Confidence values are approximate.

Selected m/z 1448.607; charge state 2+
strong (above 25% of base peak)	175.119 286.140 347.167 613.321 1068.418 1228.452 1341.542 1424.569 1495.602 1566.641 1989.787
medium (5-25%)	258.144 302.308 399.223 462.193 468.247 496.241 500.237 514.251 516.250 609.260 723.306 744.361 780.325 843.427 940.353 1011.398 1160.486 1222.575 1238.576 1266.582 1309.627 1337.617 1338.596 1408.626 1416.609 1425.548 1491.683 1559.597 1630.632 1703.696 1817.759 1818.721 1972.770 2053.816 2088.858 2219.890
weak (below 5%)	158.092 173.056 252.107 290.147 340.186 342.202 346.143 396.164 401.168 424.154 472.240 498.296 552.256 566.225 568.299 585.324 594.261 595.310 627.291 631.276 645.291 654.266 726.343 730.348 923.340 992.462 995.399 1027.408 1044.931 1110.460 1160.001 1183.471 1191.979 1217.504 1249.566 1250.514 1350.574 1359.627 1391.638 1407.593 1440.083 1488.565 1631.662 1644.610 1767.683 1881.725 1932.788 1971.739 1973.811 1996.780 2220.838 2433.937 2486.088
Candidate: DGLLDVMVGDNHAAM[Oxidation]LC[Carbamidomethyl]GAC[Carbamidomethyl]GNFDGDR
Confidence: 0.99
Other candidates: nothing close
Elemental formula: C116H182N36O43S4 | Calculated monoisotopic mass: 2895.2044 Da | Intensity explained: 80% | Precursor neutral mass: 2895.199 Da
Ions assigned:
mz,ion
158.092,y(1)-NH3+
173.056,b(2)+
175.119,y(1)+
252.107,internal NH
258.144,a(3)+
286.140,b(3)+
290.147,y(2)+
342.202,internal LLD
346.143,internal DVM
347.167,y(3)+
399.223,b(4)+
424.154,internal GDNH
462.193,y(4)+
496.241,b(5)-H2O+
514.251,b(5)+
585.324,a(6)+
595.310,b(6)-H2O+
609.260,y(5)+
613.321,b(6)+
723.306,y(6)+
726.343,b(7)-H2O+
744.361,b(7)+
780.325,y(7)+
843.427,b(8)+
923.340,y(8)-NH3+
940.353,y(8)+
995.399,y(19)-CH4SO++
1011.398,y(9)+
1027.408,y(19)++
1068.418,y(10)+
1183.471,y(22)-NH3++
1191.979,y(22)++
1228.452,y(11)+
1238.576,a(12)+
1249.566,b(12)-NH3+
1266.582,b(12)+
1309.627,a(13)+
1337.617,b(13)+
1341.542,y(12)+
1391.638,b(14)-NH3+
1408.626,b(14)+
1416.609,precursor-CH4SO++
1424.569,y(13)-CH4SO+
1440.083,precursor-NH3++
1488.565,y(13)+
1491.683,b(15)-CH4SO+
1495.602,y(14)-CH4SO+
1559.597,y(14)+
1566.641,y(15)-CH4SO+
1630.632,y(15)+
1703.696,y(16)-CH4SO+
1767.683,y(16)+
1881.725,y(17)+
1989.787,y(19)-CH4SO+
1996.780,y(18)+
2053.816,y(19)+
2088.858,y(20)-CH4SO+
2219.890,y(21)-CH4SO+

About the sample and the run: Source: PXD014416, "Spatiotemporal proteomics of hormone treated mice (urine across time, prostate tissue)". Species: Mus musculus. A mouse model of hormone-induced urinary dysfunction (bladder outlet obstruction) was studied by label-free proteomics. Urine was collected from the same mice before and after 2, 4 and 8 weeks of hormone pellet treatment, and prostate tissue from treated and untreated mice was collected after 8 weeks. Recorded for this sample: material: prostate; treatment: untreated; time: 8 weeks. Proteins were proteolysed with trypsin. The instrument in this experiment was Q Exactive; ions were fragmented by HCD.